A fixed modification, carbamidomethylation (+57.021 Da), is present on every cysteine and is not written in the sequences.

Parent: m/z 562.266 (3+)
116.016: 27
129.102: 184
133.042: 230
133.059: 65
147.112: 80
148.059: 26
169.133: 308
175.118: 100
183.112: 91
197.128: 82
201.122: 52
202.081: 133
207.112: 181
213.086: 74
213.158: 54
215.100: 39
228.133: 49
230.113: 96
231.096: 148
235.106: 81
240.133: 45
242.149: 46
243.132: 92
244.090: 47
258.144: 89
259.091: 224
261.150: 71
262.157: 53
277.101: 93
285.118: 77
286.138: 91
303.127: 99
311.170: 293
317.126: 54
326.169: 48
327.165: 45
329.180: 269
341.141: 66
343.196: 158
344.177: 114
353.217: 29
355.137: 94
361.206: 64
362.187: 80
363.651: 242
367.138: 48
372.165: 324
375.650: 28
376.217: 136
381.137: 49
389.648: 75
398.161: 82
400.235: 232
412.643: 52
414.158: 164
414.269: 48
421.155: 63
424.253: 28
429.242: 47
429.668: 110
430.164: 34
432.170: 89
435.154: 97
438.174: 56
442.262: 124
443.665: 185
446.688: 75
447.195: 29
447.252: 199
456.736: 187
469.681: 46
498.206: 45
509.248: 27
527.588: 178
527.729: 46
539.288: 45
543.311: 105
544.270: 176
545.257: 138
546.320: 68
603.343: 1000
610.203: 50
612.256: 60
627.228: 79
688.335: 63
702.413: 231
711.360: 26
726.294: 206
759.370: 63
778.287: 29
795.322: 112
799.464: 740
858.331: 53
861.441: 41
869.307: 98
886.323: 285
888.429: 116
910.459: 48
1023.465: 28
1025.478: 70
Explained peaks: 129.10 is y1-18; 133.04 is imm. C(cam); 147.11 is y1; 228.13 is int. GVA; 258.14 is y2-17; 329.18 is int. GVAT; 343.20 is y7-17^2; 353.22 is int. PVGV; 355.14 is b6-17^2; 363.65 is b6^2; 376.22 is y3; 400.24 is y8^2; 424.25 is int. PVGVA; 429.24 is y4-18; 435.15 is b7-17^2; 443.67 is b7^2; 447.25 is y4; 498.21 is b4; 546.32 is y5; 603.34 is y6; 612.26 is b5; 702.41 is y7; 726.29 is b6; 799.46 is y8; 858.33 is a7; 886.32 is b7
Plausible peptides: {"VCHTNNCPVGVATQK": "confident, 99%"}
Calculated monoisotopic mass: 1683.7821 Da

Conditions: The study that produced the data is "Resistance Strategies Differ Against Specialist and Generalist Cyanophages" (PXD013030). Conditions of this sample: organism: Synechococcus; treatment: cyanophage infection. Digest: trypsin. Tandem mass spectra were obtained on Q Exactive by means of HCD fragmentation.